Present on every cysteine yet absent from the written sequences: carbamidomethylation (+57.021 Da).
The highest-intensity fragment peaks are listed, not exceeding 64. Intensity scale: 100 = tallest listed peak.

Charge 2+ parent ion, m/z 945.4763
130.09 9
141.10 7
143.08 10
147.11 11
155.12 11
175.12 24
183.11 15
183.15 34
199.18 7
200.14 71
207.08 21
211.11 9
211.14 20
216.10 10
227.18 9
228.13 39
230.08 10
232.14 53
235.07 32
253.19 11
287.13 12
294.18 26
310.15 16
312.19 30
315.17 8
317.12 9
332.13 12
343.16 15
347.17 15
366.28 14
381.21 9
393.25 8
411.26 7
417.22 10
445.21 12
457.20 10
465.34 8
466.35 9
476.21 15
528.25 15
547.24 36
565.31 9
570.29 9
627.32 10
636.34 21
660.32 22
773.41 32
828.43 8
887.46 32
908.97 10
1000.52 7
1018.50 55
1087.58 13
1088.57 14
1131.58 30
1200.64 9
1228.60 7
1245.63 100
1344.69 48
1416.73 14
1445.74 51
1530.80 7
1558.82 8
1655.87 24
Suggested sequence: M(+15.99)SPITVNLMNLLAEN(+0.98)GR, probability 50%; alternatively M(+15.99)SPLTVNLMNLLAEN(+0.98)GR, probability 50%
The sequence fits with Ile and with Leu.
Precursor neutral mass: 1888.938 Da
Assignments for the leading candidate:
- 1245.63: y11
- 200.14: int. NL-CO
- 1018.50: y9
- 232.14: y2
- 1445.74: y13
- 1344.69: y12
- 228.13: int. NL
- 547.24: y5
- 183.15: int. PI-CO
- 235.07: b2
- 887.46: y8
- 773.41: y7
- 1131.58: y10
- 312.19: int. PIT
- 294.18: int. PIT-H2O
- 1655.87: y15
- 175.12: y1
- 660.32: y6
- 207.08: a2
- 211.14: int. PI
- 476.21: y4
- 347.17: y3
- 528.25: b5-H2O
- 332.13: b3
- 445.21: b4
- 627.32: b6-H2O
- 381.21: b4-CH4SO
- 227.18: int. LL
- 315.17: int. TVN
- 1558.82: y14
- 828.43: y15^2+
- 1228.60: y11-NH3
- 199.18: int. LL-CO
- 411.26: int. PITV

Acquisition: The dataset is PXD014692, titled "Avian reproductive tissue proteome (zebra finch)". organism=Taeniopygia guttata. Sample details: run type: fraction series; extract: RIPA buffer protein extract, SDS-PAGE in-gel tryptic digest. Digestion enzyme: trypsin. Acquisition: HCD on Q Exactive.